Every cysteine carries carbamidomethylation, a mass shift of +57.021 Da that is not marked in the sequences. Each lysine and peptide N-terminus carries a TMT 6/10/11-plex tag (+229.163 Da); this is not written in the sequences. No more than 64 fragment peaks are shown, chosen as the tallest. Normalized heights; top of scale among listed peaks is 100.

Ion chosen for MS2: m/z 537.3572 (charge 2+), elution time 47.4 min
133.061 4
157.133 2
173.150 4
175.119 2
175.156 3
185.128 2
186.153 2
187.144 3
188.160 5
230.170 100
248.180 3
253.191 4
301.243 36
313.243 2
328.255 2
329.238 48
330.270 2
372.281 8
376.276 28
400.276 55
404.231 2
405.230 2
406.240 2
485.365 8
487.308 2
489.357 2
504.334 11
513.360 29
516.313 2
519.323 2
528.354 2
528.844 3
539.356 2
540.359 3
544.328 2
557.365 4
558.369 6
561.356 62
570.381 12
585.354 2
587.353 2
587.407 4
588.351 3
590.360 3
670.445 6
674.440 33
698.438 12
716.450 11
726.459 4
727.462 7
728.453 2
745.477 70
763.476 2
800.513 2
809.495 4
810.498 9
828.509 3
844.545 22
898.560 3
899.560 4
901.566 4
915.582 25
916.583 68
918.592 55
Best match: VALGAGK
Reliability: 70%
Alternatives: nothing close
Neutral mass: 1072.700 Da
Assignments:
y1 376.276
y3 504.334
y4 561.356
y5 674.440
y6 745.477
b1 329.238
b2 400.276
b3 513.360
b4 570.381
b6 698.438
y3-NH3 487.308
y4-NH3 544.328
y6-NH3 728.453
a1 301.243
a2 372.281
a3 485.365
a6 670.445
precursor-H2O^2 528.354
precursor-NH3^2 528.844
int(AL-CO) 157.133
int(AL) 185.128
whole tag 230.170

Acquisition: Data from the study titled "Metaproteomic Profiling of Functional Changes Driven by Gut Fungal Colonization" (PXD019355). Organism: Mus musculus. Sample conditions: material: jejunal tissue. Proteolysis was carried out with trypsin. MS instrument: Orbitrap Fusion Lumos | fragmentation: HCD.